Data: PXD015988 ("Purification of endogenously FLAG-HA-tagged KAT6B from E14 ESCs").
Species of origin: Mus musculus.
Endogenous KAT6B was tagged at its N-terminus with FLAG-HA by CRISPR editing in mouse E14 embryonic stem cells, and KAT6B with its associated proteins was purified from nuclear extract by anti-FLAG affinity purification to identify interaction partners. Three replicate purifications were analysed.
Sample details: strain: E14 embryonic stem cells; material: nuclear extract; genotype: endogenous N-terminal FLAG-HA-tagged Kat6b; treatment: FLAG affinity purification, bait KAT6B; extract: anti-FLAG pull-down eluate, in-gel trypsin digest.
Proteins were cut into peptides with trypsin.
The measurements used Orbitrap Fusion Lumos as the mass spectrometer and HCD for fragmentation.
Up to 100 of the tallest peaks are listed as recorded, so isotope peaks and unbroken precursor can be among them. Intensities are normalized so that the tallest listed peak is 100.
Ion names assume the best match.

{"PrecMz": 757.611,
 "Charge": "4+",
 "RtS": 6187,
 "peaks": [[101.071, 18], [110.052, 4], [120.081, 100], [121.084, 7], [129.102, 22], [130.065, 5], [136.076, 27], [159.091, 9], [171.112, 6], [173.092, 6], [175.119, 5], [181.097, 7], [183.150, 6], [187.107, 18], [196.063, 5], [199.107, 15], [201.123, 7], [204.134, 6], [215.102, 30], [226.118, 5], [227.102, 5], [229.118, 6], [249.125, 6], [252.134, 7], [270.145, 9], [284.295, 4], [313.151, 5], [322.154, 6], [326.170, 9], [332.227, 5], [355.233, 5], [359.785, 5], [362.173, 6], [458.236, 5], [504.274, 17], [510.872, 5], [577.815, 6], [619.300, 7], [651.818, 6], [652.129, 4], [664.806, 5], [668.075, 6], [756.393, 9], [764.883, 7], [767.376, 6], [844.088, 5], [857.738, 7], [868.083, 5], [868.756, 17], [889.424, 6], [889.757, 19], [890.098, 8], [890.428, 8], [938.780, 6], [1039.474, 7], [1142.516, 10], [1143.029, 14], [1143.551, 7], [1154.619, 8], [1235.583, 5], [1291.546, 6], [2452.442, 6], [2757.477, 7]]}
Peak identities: 204.134 = y2, 332.227 = y3, 504.274 = y5, 619.300 = y6, 1142.516 = y21 2+, 889.424 = y25 3+, 215.102 = b2, 362.173 = b3, 129.102 = y1-H2O, 187.107 = a2, 252.134 = internal-PTA-H2O, 270.145 = internal-PTA, 120.081 = immonium F, 121.084 = immonium F isotope
Putative peptide: VDFPTAIGVVLERDDGSTM[Oxidation]M[Oxidation]EIDGDKGK, probability 90%
Mods: oxidation on M19 and oxidation on M20 | Formula: C127H207N33O48S2 | Intensity explained: 40% | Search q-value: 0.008 | From protein: Actin-like protein 6A (Actl6a, Q9Z2N8) | Species: Mus musculus | Order not shown by the fragments: V1-D2, P4-I7, G8-I22, G24-D25, G27-K28